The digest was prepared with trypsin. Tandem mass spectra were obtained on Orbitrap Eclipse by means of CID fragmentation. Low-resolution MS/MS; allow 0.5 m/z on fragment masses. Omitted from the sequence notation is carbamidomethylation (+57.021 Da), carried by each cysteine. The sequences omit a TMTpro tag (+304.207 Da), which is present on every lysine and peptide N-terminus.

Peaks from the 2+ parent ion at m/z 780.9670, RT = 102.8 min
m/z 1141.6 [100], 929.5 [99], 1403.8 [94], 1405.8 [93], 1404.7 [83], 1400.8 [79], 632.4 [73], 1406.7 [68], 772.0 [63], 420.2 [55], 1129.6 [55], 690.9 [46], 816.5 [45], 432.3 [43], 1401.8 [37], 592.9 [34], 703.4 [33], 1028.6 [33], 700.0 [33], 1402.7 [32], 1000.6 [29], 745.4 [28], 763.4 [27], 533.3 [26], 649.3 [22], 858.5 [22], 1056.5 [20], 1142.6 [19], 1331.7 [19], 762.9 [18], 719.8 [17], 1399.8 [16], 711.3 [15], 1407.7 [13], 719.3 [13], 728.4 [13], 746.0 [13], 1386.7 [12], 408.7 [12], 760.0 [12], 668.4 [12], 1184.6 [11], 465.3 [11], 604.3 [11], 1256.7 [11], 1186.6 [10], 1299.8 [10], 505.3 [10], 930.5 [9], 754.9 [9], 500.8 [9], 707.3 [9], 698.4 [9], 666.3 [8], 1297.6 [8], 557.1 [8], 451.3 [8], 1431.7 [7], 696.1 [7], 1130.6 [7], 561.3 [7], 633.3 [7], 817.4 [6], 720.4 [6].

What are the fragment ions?
432.3 -> y4, 561.3 -> y5, 745.4 -> y7, 858.5 -> y8, 929.5 -> y9, 465.3 -> y9++, 1028.6 -> y10, 1141.6 -> y11, 420.2 -> b1, 533.3 -> b2, 703.4 -> b4, 816.5 -> b5, 1000.6 -> b7, 1129.6 -> b8, 1186.6 -> b9, 1299.8 -> b10, 1386.7 -> b11, 728.4 -> y7-NH3, 505.3 -> a2, 604.3 -> a3, 632.4 -> b3 or y6, 772.0 -> p-H2O++, 817.4 -> b5 iso1, 930.5 -> y9 iso1, 1130.6 -> b8 iso1, 1142.6 -> y11 iso1

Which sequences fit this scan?
DLVALLAEGISR
Estimated confidence: near certain, 99%

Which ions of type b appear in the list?
b1, b2, b4, b5, b7, b8, b9, b10 and b11.

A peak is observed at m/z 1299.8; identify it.
At m/z 1299.8 the ion is b10, which denotes the first 10 residues (DLVALLAEGI), charge 1+.

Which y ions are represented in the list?
y4, y5, y7, y8, y9, y10 and y11.

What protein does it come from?
Transcriptional regulator, TetR family (KY5_5697, A0A291QH00), residues 139 to 150 (shared; other genes: 1).